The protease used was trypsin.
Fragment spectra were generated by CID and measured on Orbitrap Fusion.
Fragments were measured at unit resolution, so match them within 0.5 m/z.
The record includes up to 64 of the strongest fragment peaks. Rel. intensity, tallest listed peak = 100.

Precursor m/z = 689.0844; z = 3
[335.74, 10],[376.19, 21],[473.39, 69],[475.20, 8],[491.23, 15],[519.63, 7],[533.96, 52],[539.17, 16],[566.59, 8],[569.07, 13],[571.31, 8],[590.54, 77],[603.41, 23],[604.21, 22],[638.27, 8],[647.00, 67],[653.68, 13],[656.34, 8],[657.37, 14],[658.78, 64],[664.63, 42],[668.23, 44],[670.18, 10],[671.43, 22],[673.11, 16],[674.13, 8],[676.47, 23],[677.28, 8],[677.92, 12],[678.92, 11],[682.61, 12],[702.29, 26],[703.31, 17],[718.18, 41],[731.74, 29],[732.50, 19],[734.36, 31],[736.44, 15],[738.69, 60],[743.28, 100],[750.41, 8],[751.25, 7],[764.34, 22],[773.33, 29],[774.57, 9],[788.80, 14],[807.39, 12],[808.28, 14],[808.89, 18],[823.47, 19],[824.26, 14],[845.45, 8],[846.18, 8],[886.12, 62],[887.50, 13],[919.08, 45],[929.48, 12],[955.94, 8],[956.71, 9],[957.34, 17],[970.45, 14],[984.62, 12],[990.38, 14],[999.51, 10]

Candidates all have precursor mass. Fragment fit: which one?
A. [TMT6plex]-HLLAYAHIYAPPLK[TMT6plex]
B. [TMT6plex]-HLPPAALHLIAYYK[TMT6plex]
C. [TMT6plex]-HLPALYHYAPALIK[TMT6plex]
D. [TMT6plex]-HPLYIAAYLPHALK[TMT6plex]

B, namely [TMT6plex]-HLPPAALHLIAYYK[TMT6plex].

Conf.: 99%
Ions assigned:
  376.19 y1
  533.96 b8 2+
  539.17 y2
  569.07 y7 2+
  590.54 b9 2+
  647.00 b10 2+
  656.34 b4-H2O
  682.61 b11 2+
  702.29 y3
  773.33 y4
  845.45 b13 2+
  929.48 b7
  999.51 y6